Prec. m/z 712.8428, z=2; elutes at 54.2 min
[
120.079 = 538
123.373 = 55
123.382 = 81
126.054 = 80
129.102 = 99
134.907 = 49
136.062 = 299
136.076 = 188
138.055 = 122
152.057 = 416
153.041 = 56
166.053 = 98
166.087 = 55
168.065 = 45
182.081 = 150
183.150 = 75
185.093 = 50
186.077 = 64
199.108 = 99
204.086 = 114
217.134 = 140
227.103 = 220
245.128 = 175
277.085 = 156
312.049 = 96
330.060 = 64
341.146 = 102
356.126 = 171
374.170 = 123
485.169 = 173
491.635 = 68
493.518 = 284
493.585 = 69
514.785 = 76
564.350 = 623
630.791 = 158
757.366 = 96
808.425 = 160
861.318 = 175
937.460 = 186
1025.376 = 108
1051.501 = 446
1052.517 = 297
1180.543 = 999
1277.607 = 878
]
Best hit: FPENEEDIRLY
Est. probability: 99%
PTMs: none
Chemical formula: C64H93N15O22
Precursor mass error: +6.4 ppm
Matched intensity: 61%
Backbone bonds with an ion: 7 of 10
Protein: Zinc finger SWIM domain-containing protein 8 (ZSWIM8, A7E2V4)
Species: Homo sapiens
Measured neutral mass: 1423.671 Da
Order not shown by the fragments: E6-D7, I8-L10
Fragment annotation:
120.079 → F immonium
136.076 → Y immonium
182.081 → y1+
199.108 → internal PE-CO
217.134 → a2+
227.103 → internal PE
245.128 → b2+
341.146 → internal PEN
374.170 → b3+
564.350 → y4+
630.791 → y10-NH3++
808.425 → y6+
861.318 → b7+
937.460 → y7+
1051.501 → y8+
1180.543 → y9+
1277.607 → y10+

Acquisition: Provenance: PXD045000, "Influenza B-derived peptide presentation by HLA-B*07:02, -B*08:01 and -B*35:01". organism=Homo sapiens. Conditions of this sample: strain: C1R.B*35:01; material: B-lymphoblastoid cells; genotype: transfected with HLA-B*35:01; treatment: uninfected; extract: HLA class I peptides immunopurified with W6/32 antibody; fraction: pool 1. Note that the peptides were measured with no protease digestion. Instrument = Q Exactive.